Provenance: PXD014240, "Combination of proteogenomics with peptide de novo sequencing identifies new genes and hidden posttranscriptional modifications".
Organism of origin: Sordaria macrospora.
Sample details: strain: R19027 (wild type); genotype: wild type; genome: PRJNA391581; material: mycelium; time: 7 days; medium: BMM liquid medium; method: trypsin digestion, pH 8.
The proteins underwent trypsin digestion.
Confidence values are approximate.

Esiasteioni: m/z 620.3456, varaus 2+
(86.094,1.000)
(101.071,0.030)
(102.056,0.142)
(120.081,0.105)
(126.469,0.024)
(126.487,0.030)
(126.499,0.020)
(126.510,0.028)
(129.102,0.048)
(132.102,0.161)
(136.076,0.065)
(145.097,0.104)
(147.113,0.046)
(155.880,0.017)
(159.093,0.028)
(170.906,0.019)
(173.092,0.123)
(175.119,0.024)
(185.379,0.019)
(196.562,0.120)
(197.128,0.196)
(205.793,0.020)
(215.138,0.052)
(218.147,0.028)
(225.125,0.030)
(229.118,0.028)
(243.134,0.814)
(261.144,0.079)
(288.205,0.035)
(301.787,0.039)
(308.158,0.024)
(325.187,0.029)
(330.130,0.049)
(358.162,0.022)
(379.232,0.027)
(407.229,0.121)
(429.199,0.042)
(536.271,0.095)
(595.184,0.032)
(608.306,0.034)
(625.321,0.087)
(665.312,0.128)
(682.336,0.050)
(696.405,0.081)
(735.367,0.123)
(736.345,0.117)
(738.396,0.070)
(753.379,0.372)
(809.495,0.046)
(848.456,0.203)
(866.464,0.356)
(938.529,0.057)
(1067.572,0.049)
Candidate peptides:
1. QPVVEEALIEL | 99%
Elemental formula: C56H94N12O19
Explained intensity: 75%
Bonds covered: 6 of 10
Protein match: Vacuolar protein sorting-associated protein 27 (SMACR_06189, A0A8S8ZTN2)
Residues: 712-722
Precursor neutral mass: 1238.677 Da
Stretches of unproven order: Q1-V3, V4-E6
Assignments: 132.102 is y1 | 261.144 is y2 | 325.187 is b3 | 682.336 is b6 | 753.379 is b7 | 866.464 is b8 | 243.134 is y2-H2O | 308.158 is b3-NH3 | 407.229 is b4-NH3 | 536.271 is b5-NH3 | 665.312 is b6-NH3 | 735.367 is b7-H2O | 736.345 is b7-NH3 | 848.456 is b8-H2O | 101.071 is a1 | 197.128 is internal-PV | 229.118 is internal-VE | 330.130 is internal-EEA | 358.162 is internal-VEE | 429.199 is internal-VEEA | 625.321 is internal-PVVEEA | 86.094 is immonium L/I | 102.056 is immonium E